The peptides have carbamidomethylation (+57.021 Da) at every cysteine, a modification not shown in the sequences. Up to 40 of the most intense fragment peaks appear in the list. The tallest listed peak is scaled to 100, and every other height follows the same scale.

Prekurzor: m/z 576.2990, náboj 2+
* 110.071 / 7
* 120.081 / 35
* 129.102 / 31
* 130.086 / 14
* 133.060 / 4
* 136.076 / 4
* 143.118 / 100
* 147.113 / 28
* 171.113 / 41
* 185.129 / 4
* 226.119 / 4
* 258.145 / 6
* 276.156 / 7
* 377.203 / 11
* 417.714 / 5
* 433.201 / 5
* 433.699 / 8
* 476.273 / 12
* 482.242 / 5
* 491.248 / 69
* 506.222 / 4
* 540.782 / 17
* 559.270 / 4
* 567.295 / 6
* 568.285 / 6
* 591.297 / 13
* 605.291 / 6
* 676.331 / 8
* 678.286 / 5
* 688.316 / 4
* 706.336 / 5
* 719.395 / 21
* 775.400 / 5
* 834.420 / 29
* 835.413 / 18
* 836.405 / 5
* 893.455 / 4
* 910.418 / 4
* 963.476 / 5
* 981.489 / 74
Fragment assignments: y1 at 147.113 | y2 at 276.156 | y3 at 377.203 | y4 at 476.273 | y5 at 591.297 | y6 at 719.395 | y7 at 834.420 | y7++ at 417.714 | y8 at 981.489 | y8++ at 491.248 | y9++ at 540.782 | b2 at 171.113 | b6 at 676.331 | b7 at 775.400 | y1-H2O at 129.102 | y1-NH3 at 130.086 | y2-H2O at 258.145 | y8-H2O at 963.476 | y8-H2O++ at 482.242 | a2 at 143.118 | parent-H2O++ at 567.295 | internal FDKD at 506.222 | immonium F at 120.081
Top candidate: AVFDKDVTEK, almost certain
Modified residues: none; Formula: C51H82N12O18; Theoretical neutral mass: 1150.5870 Da; Bonds covered: 9 of 9

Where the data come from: Sample origin: Scophthalmus maximus. Sample details: material: liver lipid droplets; time: 48 hours post-injection; treatment: PBS injection (control). Proteins were cut into peptides with trypsin. Acquisition details: instrument Q Exactive HF, fragmentation HCD.